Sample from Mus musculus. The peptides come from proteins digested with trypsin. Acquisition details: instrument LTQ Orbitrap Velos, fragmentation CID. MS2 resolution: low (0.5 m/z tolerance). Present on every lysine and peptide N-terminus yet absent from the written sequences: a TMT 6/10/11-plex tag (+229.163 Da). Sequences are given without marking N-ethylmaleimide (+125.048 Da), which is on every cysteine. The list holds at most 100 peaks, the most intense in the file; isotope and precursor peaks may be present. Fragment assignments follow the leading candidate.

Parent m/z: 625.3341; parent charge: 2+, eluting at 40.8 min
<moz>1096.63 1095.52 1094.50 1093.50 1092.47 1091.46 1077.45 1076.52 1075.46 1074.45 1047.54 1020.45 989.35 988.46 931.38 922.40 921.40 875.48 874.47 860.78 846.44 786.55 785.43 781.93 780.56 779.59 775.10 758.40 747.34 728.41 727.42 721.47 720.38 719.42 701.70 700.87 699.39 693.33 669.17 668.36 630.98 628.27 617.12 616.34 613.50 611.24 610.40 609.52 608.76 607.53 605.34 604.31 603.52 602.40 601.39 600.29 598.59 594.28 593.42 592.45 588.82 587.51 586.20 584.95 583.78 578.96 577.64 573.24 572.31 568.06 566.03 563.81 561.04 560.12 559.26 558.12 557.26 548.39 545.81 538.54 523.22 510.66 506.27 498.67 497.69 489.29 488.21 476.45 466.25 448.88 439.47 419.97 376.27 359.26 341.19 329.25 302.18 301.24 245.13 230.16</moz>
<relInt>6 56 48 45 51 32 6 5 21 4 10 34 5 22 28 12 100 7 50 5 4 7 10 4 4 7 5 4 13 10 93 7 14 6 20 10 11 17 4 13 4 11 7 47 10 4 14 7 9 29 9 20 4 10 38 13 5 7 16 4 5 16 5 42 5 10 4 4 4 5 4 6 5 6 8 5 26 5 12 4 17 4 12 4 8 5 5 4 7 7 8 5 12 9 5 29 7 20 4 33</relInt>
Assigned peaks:
y4	376.27
y5	523.22
y7	693.33
y8	921.40
b1	329.25
b2	557.26
b3	628.27
b4	727.42
b5	874.47
b6	931.38
b7	988.46
b8	1075.46
y2-NH3	245.13
y6-H2O	604.31
a1	301.24
a3	600.29
a4	699.39
a5	846.44
a8	1047.54
p-H2O^2+	616.34
b2 iso1	558.12
y6-H2O iso1	605.34
b4 iso1	728.41
b5 iso1	875.48
y8 iso1	922.40
b7 iso1	989.35
b8 iso1	1076.52
Candidates:
  VCAVFGGSR (0.99)
Modified residues: only the fixed ones; Chemical formula: C52[13C]4H89N14[15N]O15S; Theoretical neutral mass: 1248.6488 Da; Mass error: +3.9 ppm; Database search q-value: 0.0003; Protein: 3-oxoacyl-[acyl-carrier-protein] reductase (Cbr4, Q91VT4); Residues: 4-12